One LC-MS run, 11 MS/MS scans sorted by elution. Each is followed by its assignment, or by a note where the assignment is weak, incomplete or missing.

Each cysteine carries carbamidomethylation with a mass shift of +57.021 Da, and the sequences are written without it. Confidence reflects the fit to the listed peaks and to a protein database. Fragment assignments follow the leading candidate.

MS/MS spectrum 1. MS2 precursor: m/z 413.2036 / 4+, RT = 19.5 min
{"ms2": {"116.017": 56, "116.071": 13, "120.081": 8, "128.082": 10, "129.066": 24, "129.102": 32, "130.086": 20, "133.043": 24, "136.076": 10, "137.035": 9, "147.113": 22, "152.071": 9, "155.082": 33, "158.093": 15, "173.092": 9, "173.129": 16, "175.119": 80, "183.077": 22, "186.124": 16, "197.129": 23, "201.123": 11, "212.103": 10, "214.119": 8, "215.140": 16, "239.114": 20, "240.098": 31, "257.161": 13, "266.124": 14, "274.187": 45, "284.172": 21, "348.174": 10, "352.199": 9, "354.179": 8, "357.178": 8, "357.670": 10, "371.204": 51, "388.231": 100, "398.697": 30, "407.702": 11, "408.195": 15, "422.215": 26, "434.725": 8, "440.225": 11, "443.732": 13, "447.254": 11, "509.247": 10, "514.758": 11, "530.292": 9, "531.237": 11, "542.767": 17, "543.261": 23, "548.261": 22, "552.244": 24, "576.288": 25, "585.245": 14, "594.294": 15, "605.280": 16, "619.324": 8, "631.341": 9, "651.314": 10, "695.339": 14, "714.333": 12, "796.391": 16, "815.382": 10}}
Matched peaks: y1 +R = 175.119, y2 +V = 274.187, y3 +N = 388.231, y4 +C = 548.261, y5 +G = 605.280, b5 = 594.294, y1-NH3 = 158.093, y2-NH3 = 257.161, y3-NH3 = 371.204, y4-NH3 = 531.237, y4-NH3++ = 266.124, b2-H2O = 239.114, b2-NH3 = 240.098, b3-H2O = 352.199, b5-H2O = 576.288, b6-NH3 = 714.333, b6-H2O++ = 357.178, b6-NH3++ = 357.670, b7-NH3 = 815.382, b7-H2O++ = 407.702, b7-NH3++ = 408.195, b10-H2O++ = 542.767, b10-NH3++ = 543.261, int. LS-CO = 173.129, int. VN-CO = 186.124, int. LS = 201.123, int. VN = 214.119, imm C(cam) = 133.043
Plausible peptides:
#1 QQLSHHTVNGCNVR (0.90)

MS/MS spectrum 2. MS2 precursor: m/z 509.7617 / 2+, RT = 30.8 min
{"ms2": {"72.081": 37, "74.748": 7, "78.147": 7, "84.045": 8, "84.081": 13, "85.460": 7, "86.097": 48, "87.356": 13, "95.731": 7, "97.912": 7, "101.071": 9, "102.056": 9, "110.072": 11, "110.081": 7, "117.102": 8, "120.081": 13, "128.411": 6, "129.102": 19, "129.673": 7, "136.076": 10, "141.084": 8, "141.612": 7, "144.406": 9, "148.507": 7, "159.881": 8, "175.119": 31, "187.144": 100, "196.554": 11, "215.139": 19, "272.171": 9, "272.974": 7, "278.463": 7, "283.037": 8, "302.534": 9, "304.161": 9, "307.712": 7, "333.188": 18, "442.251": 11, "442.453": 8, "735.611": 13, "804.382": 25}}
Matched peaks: y1 +R = 175.119, y3 +GT = 333.188, y7 = 804.382, b2 +TI = 215.139, a2 = 187.144, imm E-H2O = 84.045, imm L/I = 86.097, imm E = 102.056
Plausible peptides:
#1 TIELNDGTR (0.80)
#2 something else (0.20)

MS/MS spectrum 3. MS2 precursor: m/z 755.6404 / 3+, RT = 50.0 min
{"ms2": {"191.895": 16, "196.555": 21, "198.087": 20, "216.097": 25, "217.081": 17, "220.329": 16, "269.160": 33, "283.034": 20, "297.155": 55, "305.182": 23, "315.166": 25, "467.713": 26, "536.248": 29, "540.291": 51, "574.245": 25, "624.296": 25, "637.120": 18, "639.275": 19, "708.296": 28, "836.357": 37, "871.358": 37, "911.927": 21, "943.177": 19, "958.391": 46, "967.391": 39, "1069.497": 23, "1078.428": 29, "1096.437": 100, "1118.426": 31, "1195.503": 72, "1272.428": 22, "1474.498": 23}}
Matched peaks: y3 +ASK = 305.182, y6 +FGD = 624.296, y8 +SC = 871.358, y9 +S = 958.391, y10 +C = 1118.426, b10++ = 574.245, a2 = 217.081
Plausible peptides:
#1 DELHHSGWNACSSCFGDASK (0.90)
Looks chimeric with: AGSVVEMQGDEMTR (2+, m/z 755.34): b3 = 216.097, b4 = 315.166, y4 = 536.248, y6 = 708.296, y7 = 836.357, y8 = 967.391, y9 = 1096.437, y10 = 1195.503

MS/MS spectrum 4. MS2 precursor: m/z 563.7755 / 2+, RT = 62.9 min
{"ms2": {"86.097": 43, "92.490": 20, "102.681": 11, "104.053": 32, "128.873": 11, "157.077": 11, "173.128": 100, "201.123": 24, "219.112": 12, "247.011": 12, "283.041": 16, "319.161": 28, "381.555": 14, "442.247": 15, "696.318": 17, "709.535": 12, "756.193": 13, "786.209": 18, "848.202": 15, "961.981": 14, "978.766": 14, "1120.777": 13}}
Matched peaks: y3 +GDK = 319.161, y6 +DYV = 696.318, b2 +SI = 201.123, a2 = 173.128, imm L/I = 86.097, imm M = 104.053
Plausible peptides:
#1 SIMVDYVGDK (0.90)

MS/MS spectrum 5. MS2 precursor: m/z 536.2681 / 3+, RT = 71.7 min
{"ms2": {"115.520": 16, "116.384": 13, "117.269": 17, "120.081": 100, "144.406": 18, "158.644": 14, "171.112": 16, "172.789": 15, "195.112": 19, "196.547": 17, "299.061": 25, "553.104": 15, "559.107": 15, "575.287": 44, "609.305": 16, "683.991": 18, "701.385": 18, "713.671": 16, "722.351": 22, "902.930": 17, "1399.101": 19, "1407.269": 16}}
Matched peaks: y5 = 575.287, y6 +F = 722.351, b2 +VA = 171.112, y11-H2O++ = 609.305, int. PP = 195.112, imm F = 120.081
Plausible peptides:
#1 VASNPPAFTFGQTNR (0.60)
#2 something else (0.40)

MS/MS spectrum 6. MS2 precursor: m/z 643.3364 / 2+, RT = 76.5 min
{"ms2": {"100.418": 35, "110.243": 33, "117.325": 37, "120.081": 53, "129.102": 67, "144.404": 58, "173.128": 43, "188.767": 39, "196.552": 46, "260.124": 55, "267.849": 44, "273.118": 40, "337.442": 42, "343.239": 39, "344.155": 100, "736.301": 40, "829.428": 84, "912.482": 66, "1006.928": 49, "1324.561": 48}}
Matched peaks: y7 = 829.428, b3 +TGN = 273.118, b4 +A = 344.155, y1-H2O = 129.102
Plausible peptides:
#1 TGNAIPDELLDK (0.90)

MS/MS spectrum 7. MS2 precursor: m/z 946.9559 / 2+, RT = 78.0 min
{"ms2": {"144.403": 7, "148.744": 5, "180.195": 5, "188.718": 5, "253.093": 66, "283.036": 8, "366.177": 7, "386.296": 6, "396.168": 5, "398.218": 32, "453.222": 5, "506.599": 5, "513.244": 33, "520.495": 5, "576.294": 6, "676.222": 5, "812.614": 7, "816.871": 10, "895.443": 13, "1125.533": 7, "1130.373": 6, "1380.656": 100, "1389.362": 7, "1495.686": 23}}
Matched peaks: y5 = 576.294, y8 +GYV = 895.443, y10 +TE = 1125.533, y13 +PSA = 1380.656, y14 +D = 1495.686, y15++ +H = 816.871, b3 +FLH = 398.218, b4 +D = 513.244, int. HD = 253.093, int. LHD = 366.177
Plausible peptides:
#1 FLHDPSATEGYVGCALR (0.90)

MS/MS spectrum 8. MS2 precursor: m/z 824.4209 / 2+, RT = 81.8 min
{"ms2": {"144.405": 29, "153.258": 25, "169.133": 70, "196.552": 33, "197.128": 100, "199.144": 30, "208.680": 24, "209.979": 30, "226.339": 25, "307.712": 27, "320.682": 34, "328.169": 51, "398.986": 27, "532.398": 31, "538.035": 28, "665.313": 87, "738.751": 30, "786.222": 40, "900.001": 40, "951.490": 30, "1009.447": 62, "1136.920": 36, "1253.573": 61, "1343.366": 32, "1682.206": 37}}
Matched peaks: y5 = 665.313, y8 +DQT = 1009.447, y10 +MI = 1253.573, b2 +VV = 199.144, int. PVM = 328.169
Plausible peptides:
#1 VVPVMIDQTPEEYK (0.90)

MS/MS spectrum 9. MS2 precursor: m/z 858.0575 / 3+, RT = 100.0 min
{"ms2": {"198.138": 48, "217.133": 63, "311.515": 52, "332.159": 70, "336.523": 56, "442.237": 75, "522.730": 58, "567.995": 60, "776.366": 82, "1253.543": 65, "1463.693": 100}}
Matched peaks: y6 = 776.366, y10 = 1253.543, y12 +PL = 1463.693, int. PFS = 332.159
Plausible peptides:
#1 VMPFSTACNTPLSNFESHQNYK (0.60)
#2 something else (0.40)

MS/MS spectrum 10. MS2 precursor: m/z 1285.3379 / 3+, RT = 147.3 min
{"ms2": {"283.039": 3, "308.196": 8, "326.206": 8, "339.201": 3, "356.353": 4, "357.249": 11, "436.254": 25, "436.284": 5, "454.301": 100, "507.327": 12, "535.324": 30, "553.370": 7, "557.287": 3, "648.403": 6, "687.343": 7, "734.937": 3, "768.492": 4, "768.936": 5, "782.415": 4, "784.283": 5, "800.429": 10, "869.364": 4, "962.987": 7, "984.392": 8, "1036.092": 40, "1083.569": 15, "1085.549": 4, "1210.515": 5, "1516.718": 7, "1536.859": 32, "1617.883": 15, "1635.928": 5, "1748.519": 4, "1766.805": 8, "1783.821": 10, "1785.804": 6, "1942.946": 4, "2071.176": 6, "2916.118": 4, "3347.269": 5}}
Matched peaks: y3 +PLK = 357.249, y4 +P = 454.301, y5 +V = 553.370, y14 = 1536.859, y14++ = 768.936, y15 +V = 1635.928, y19 = 2071.176, y19++ = 1036.092, b8 = 869.364, b9 +D = 984.392, b17 = 1783.821, b11-H2O = 1210.515, b17-NH3 = 1766.805, int. LPP = 308.196, int. PLQ = 339.201, int. PPLQ = 436.254, int. PPLQV = 535.324
Plausible peptides:
#1 ISSSFDTMDPFGTGQVLPPLQVPQSTLQDTIVPPLK (0.60)
#2 something else (0.40)

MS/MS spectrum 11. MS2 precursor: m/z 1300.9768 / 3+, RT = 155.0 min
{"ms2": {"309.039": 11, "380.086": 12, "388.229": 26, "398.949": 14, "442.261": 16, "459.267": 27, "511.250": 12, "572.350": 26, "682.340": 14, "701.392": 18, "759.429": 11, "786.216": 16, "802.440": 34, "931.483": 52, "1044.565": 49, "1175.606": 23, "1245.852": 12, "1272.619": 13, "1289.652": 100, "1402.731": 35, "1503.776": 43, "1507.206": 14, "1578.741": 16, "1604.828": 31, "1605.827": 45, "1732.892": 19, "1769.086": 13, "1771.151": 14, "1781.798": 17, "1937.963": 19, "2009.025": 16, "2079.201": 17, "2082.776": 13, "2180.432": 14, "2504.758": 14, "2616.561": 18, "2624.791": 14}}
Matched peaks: y3 +NVR = 388.229, y4 +A = 459.267, y5 +L = 572.350, y6 +E = 701.392, y7 +T = 802.440, y8 +E = 931.483, y9 +L = 1044.565, y10 +M = 1175.606, y11 +N = 1289.652, y12 +I = 1402.731, y13 +T = 1503.776, y14 +T = 1604.828, y15 +Q = 1732.892, b15 = 1578.741, y11-NH3 = 1272.619, b7-NH3 = 682.340, y14 iso1 = 1605.827
Plausible peptides:
#1 GALENTLADTEGRYSAMLAGFQTTINMLETELANVR (0.90)

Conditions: The sample was obtained from Sparus aurata. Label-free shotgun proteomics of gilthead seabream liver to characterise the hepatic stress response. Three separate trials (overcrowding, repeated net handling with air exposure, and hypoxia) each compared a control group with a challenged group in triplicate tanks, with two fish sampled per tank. Sample details: material: liver; trial: net handling; time: 45 days. Protein cleavage by trypsin. Instrument used: Q Exactive.